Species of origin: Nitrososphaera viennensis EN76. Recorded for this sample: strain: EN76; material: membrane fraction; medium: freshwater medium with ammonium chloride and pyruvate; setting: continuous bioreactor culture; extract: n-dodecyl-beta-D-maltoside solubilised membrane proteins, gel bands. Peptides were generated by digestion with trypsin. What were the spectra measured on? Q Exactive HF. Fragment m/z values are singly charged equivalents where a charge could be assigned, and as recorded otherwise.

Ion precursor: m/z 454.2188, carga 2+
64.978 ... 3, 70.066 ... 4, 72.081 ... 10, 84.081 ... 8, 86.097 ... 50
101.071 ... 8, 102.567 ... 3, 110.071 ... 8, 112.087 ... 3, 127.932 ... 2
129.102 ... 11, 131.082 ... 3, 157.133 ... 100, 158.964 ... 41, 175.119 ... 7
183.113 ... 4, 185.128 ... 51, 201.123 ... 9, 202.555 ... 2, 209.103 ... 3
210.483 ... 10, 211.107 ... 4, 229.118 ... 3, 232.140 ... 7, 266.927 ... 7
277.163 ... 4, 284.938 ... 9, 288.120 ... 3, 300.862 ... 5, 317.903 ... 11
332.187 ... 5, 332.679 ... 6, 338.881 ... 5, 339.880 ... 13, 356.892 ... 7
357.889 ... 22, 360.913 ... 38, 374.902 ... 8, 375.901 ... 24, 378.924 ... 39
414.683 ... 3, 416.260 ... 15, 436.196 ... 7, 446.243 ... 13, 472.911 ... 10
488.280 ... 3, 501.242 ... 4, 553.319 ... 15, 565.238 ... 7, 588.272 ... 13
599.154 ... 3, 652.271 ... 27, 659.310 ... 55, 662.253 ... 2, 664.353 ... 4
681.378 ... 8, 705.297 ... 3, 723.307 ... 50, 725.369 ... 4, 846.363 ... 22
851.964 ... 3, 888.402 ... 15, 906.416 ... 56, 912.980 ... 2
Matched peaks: 175.119 [y1 +R], 436.196 [y3 +M(ox)N], 565.238 [y4 +E], 652.271 [y5 +S], 723.307 [y6 +A], 185.128 [b2 +AL], 501.242 [y4-CH4SO], 588.272 [y5-CH4SO], 659.310 [y6-CH4SO], 705.297 [y6-H2O], 157.133 [a2], 288.120 [ASE internal], 86.097 [imm. L/I], 112.087 [imm. R-NH3]
Interpretation: ALASEM(ox)NR
ID confidence: 99%
PTMs: oxidation on M6
Calculated monoisotopic mass: 906.4229 Da
Mass error: +0.1 ppm
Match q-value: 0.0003
Observed mass: 906.423 Da
Order taken from the database: A1-L2, M6-N7